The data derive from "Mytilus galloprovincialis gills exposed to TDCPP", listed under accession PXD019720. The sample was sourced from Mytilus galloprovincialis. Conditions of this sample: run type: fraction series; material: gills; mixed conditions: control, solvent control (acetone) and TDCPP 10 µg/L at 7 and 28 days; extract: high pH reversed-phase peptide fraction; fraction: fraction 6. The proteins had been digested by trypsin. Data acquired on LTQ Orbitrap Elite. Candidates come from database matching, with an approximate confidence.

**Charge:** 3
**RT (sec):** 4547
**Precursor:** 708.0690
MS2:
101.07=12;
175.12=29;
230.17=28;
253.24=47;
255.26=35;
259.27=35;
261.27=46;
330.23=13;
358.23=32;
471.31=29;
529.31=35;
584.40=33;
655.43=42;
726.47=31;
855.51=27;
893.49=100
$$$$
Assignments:
y1 +R 175.12
y5 529.31
b1 +(+229.16)-Q 358.23
b2 +L 471.31
b3 +L 584.40
b4 +A 655.43
b5 +A 726.47
b6 +E 855.51
y8-17 893.49
a1 330.23
immonium Q 101.07
cleaved tag 230.17
Potential peptides:
1. (+229.16)-QLLAAEQTQPQRPVSAR (very strong)
Modifications: a TMT 6/10/11-plex tag on the N-terminus | Molecular formula: C88[13C]4H157N28[15N]O28 | Monoisotopic mass: 2121.1857 Da | Error: -0.3 ppm | Cleavages seen: 8 of 16 | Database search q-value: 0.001 | Species: Mytilus galloprovincialis